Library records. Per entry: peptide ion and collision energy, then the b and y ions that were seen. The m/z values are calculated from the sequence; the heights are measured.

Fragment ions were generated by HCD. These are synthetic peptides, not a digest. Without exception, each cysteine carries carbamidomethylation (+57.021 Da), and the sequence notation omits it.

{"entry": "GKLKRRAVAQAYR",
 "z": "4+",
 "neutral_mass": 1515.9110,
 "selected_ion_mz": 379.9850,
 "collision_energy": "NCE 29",
 "mz": [444.6055, 409.2194, 338.1823, 490.8274, 554.8568, 370.2402, 175.1190, 327.5540, 186.1237, 455.3089, 487.3038, 537.2780, 406.9108, 590.3753, 205.1133, 303.8750, 393.9193, 405.7747, 608.3151, 270.8522, 299.2078],
 "intensity": [100, 80, 57, 49, 45, 29, 20, 18, 7, 7, 7, 7, 6, 6, 5, 5, 2, 2, 2, 1, 1],
 "ann": ["y11 3+", "y3", "y2", "b9 2+", "b10 2+", "b10 3+", "y1", "b9 3+", "b2", "b8 2+", "y12 3+", "y4", "y10 3+", "b11 2+", "y3 2+", "b8 3+", "b11 3+", "b7 2+", "y5", "b7 3+", "b3"]}

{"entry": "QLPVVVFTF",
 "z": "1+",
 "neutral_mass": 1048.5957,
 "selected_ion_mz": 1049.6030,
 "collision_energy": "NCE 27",
 "mz": [537.3395, 636.4079, 808.4603, 242.1499, 783.4763, 438.2711, 339.2027],
 "intensity": [100, 97, 63, 51, 42, 41, 28],
 "ann": ["b5", "b6", "y7", "b2", "b7", "b4", "b3"]}

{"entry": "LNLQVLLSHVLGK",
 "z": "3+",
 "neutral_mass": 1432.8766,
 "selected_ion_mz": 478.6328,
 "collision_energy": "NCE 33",
 "mz": [228.1343, 753.4617, 640.3777, 866.5458, 341.2183, 965.6143, 204.1343, 317.2183, 433.7766, 553.3456, 416.2867, 377.2345, 483.3108, 147.1128, 320.6925, 1093.6729, 547.3400, 603.8821, 660.9036, 469.2769, 568.3453, 159.1128, 277.1765, 1117.6729],
 "intensity": [100, 68, 60, 59, 51, 49, 32, 26, 22, 20, 16, 15, 12, 11, 11, 9, 8, 8, 5, 4, 4, 3, 3, 2],
 "ann": ["b2", "y7", "y6", "y8", "b3", "y9", "y2", "y3", "y8 2+", "y5", "y4", "y7 2+", "y9 2+", "y1", "y6 2+", "y10", "y10 2+", "y11 2+", "y12 2+", "b4", "b5", "y3 2+", "y5 2+", "b10"]}